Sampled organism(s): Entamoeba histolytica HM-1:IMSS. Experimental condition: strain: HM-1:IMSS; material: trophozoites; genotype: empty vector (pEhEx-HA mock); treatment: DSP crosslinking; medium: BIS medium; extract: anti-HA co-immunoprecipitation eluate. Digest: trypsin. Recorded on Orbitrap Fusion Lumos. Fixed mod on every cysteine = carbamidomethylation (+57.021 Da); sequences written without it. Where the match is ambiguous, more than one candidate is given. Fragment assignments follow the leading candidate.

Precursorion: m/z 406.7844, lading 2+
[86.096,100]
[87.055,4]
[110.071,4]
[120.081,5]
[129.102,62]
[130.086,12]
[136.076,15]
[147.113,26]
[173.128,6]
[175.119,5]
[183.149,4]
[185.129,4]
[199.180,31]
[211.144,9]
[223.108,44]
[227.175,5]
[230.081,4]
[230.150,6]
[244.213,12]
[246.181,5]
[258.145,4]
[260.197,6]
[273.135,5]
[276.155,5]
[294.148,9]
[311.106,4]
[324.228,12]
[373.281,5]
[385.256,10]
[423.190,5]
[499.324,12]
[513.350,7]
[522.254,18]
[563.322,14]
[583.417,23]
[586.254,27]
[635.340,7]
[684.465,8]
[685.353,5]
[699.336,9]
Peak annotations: 147.113 = y(1) | 260.197 = y(2) | 373.281 = y(3) | 583.417 = y(5) | 684.465 = y(6) | 230.150 = b(2) | 129.102 = y(1)-H2O | 130.086 = y(1)-NH3 | 324.228 = internal-PII | 86.096 = imm(L/I)
Suggested sequence: KTPIIIK
P(correct): 99%
Mods: none; Theoretical neutral mass: 811.5531 Da; Error: +1.4 ppm; Bonds covered: 5 of 6; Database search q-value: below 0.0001; Protein: Rho GDP exchange inhibitor, putative (EHI_147570, C4M6L6); Position in protein: 68-74; Organism: Entamoeba histolytica; Measured neutral mass: 811.554 Da; Residues whose order the peaks leave open: P3-I4